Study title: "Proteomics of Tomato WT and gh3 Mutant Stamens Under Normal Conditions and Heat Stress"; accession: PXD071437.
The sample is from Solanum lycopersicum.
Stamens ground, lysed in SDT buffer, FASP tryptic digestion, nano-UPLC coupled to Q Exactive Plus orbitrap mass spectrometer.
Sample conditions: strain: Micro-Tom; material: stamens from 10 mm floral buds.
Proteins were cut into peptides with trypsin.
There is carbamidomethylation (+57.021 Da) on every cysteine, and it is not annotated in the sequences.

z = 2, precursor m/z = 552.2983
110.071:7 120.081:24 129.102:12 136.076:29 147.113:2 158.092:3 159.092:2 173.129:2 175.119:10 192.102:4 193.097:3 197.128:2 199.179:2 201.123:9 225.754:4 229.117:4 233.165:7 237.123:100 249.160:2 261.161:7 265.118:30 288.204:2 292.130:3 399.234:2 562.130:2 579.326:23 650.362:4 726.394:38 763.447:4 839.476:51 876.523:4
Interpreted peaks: 175.12 = y1 +R, 288.20 = y2 +L, 579.33 = y4 +YQ, 726.39 = y5 +F, 839.48 = y6 +L, 265.12 = b2 +TY, 158.09 = y1-NH3, 399.23 = y3-NH3, 237.12 = a2, 233.17 = int. LF-CO, 261.16 = int. LF, 292.13 = int. YQ, 120.08 = imm. F, 136.08 = imm. Y
Proposed peptide: TYLFYQLR - 99%
Mods: none; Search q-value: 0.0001